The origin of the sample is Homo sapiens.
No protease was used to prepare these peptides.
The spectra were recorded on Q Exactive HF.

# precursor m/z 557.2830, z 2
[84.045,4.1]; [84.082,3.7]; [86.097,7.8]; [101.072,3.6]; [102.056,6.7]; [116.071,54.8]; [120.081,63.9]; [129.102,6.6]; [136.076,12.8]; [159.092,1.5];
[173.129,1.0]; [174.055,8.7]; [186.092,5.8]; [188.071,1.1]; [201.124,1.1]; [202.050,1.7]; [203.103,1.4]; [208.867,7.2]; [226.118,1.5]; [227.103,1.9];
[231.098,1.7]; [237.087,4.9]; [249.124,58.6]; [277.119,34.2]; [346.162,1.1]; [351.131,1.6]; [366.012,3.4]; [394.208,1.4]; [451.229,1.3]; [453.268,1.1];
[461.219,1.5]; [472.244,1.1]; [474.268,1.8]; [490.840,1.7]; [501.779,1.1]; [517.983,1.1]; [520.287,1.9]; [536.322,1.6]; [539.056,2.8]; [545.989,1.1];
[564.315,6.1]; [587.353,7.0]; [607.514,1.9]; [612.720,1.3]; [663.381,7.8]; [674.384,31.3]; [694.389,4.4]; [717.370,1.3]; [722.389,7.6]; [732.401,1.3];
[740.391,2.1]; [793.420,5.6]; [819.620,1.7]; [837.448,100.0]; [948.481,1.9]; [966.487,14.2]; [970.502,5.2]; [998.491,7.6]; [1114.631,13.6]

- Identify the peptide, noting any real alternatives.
  FEYSIRTTP
Conf.: 0.99
Other contenders: none found

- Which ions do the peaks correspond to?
  84.045 (imm. E-H2O), 86.097 (imm. L/I), 102.056 (imm. E), 116.071 (y1), 120.081 (imm. F), 136.076 (imm. Y), 173.129 (internal-SI-CO), 201.124 (internal-SI), 203.103 (internal-TT), 249.124 (a2), 277.119 (b2), 474.268 (y4), 520.287 (internal-YSIR), 587.353 (y5), 674.384 (y6), 837.448 (y7), 948.481 (y8-H2O), 966.487 (y8), 970.502 (a8), 998.491 (b8)

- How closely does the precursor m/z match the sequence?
  The calculated m/z equals 557.2824; accordingly, the error equals +1.1 ppm.

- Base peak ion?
  The peak at m/z 837.448 is the ion y7, which here means the last 7 residues (YSIRTTP), charge 1+.

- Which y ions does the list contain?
  y1, y4, y5, y6, y7 and y8.

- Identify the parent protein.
  Kelch-like protein 8 (KLHL8, Q9P2G9), residues 304 to 312.